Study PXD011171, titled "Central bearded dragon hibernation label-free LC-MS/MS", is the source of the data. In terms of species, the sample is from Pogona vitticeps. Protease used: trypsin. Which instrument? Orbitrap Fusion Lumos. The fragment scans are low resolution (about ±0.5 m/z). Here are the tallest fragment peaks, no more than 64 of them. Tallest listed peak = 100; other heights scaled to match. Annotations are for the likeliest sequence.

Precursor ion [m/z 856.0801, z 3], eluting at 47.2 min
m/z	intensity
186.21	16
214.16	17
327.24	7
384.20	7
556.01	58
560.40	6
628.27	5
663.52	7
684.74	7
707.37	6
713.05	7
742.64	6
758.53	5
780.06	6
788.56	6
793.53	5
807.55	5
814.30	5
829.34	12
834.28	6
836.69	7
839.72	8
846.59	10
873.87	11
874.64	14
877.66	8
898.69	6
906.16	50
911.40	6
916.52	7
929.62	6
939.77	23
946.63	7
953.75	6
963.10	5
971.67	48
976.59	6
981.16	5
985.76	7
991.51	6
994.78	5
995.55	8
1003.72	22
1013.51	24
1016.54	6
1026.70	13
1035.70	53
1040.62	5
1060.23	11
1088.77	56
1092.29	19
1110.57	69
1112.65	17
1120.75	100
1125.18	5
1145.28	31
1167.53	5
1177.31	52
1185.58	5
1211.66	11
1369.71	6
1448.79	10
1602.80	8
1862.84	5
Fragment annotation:
1120.75 y(22)(2+)
1035.70 y(20)(2+)
1177.31 y(23)(2+)
906.16 y(18)(2+)
971.67 y(19)(2+)
1092.29 y(21)(2+)
214.16 b(2)
186.21 a(2)
1026.70 y(20)-18(2+)
877.66 y(17)(2+)
384.20 b(4)
713.05 y(14)(2+)
327.24 b(3)
788.56 y(7)-18
834.28 y(16)(2+)
807.55 b(17)(2+)
Peptide matches:
  NVIGLQMGSNQGASQAGM(ox)TGYGRPR - probable, 90%
Chemical formula: C104H172N36O36S2 | Theoretical neutral mass: 2565.2176 Da | Error: +0.3 ppm | Organism: Pogona vitticeps | Order not shown by the fragments: N1-V2, N10-Q11, G12-G17, M18-R25